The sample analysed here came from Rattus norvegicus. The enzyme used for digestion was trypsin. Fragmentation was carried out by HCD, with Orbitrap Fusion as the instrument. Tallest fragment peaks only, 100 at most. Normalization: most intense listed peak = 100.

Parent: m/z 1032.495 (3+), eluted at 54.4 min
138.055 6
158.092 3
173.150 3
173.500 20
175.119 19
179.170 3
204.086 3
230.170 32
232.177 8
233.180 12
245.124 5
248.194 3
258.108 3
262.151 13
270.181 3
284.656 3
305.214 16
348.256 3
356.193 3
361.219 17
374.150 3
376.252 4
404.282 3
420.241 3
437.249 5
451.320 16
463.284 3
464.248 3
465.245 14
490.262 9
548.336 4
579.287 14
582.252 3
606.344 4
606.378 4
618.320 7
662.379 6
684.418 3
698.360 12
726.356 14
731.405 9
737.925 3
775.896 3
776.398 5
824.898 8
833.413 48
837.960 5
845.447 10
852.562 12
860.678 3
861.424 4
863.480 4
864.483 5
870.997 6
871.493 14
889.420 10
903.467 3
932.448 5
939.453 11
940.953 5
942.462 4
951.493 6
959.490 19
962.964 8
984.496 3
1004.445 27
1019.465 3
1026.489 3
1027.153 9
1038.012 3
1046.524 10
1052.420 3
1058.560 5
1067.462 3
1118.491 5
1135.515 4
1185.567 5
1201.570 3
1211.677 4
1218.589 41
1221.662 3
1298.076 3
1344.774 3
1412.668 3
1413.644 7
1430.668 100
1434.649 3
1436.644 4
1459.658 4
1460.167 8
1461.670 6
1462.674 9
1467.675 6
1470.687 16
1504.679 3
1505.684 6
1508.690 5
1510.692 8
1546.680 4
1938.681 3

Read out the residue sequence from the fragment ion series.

For precursor m/z 1032.495 and charge 3+: neutral mass 3094.463 Da.

Reading the y ions from the C-terminus, with water plus a proton (19.018) as the start:
y1 175.119: +156.101 = R
y2 262.151: +87.032 = S
y3 361.219: +99.068 = V
y4 490.262: +129.043 = E
y5 618.320: +128.058 = Q
y6 731.405: +113.085 = L/I
y7 845.447: +114.042 = N
y8 959.490: +114.043 = N
y9 1058.560: +99.070 = V
y10 1218.589: +160.029 = C(+57.02)
y12 1430.668: +212.079 = possibly D + P
Remaining mass between the last y ion and MH+: 1664.80 = a gap of unknown composition

b ions in order from the N-terminus, measured from a proton (1.007):
b1 465.245: +464.238 = C(+57.02) with the terminal +304.21
b2 579.287: +114.042 = N
b3 726.356: +147.069 = F
b4 889.420: +163.064 = Y
b5 1004.445: +115.025 = D
b6 1118.491: +114.046 = N

The complement of y 1430.668 lies 547.32 from b 1118.491: possibly D + K(+304.21)

These singly charged ions give only part of the sequence: (+304.21)-C(+57.02)NFYDN(547.32 Da)(212.079 Da)C(+57.02)VNNLQEVSR. Any L could be I.

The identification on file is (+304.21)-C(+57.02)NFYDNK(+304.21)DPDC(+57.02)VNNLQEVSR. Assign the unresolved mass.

547.32 = K(+304.21)D (calculated 547.329)
212.079 = PD (calculated 212.080)
The peptide's calculated mass is 3094.473 Da.

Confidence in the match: 0.99
Annotated peaks: 158.09 y1-NH3, 175.12 y1, 245.12 y2-NH3, 258.11 internal QE, 262.15 y2, 305.21 tag ion, 356.19 internal NLQ, 361.22 y3, 374.15 internal C(+57.02)VN, 437.25 a1, 465.25 b1, 490.26 y4, 548.34 internal K(+304.21)D, 579.29 b2, 618.32 y5, 662.38 internal DNK(+304.21), 698.36 a3, 726.36 b3, 731.41 y6, 775.90 b7(2+), 776.40 b7(2+) isotope, 824.90 b8-NH3(2+), 833.41 b8(2+), 845.45 y7, 861.42 a4, 889.42 b4, 939.45 b10(2+), 942.46 y8-NH3, 959.49 y8, 1004.45 b5, 1019.47 b11(2+), 1026.49 prec-H2O(3+), 1038.01 y15-NH3(2+), 1046.52 y15(2+), 1058.56 y9, 1118.49 b6, 1185.57 y17(2+), 1201.57 y10-NH3, 1218.59 y10, 1412.67 y12-H2O, 1413.64 y12-NH3, 1430.67 y12